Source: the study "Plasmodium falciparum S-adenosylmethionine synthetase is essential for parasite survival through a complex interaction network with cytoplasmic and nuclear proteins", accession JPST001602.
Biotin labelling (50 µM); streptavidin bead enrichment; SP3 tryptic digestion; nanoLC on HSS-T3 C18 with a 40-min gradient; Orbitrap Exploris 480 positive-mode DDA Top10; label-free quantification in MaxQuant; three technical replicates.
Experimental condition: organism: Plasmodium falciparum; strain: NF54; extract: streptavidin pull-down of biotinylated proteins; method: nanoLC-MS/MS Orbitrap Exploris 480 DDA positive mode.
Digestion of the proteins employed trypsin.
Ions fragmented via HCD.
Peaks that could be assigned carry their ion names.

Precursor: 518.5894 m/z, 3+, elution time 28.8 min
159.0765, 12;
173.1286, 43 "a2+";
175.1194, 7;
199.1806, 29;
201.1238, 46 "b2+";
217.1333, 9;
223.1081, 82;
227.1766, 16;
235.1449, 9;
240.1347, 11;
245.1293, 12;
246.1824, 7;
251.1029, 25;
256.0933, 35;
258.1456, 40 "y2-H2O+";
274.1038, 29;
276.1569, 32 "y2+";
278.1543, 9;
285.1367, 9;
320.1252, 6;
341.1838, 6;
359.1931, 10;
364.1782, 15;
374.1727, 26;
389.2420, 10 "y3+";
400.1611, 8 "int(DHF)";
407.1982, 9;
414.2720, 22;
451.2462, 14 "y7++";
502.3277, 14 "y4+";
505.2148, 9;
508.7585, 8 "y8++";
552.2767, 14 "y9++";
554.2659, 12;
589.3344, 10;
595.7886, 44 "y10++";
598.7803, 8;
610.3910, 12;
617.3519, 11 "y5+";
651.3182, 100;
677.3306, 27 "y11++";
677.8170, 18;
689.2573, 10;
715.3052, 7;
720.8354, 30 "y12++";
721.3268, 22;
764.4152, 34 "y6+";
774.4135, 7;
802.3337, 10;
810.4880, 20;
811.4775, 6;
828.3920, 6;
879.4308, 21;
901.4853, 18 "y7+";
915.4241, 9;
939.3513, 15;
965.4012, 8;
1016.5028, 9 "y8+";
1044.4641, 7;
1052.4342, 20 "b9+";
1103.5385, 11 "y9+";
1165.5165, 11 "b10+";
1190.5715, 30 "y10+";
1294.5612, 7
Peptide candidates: {"ISYSSDHFDLLEK": "99%"}
PTMs: none | Elemental formula: C70H104N16O24 | Precursor mass error: +3.5 ppm | Backbone bonds with an ion: 11 of 12 | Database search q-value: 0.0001
Looks chimeric with: GTDIPFEMK/2 at m/z 519.25, with b2+ at 159.0765 | b3+ at 274.1038 | y2+ at 278.1543 | y3+ at 407.1982 | y4+ at 554.2659 | y5+ at 651.3182 | y7+ at 879.4308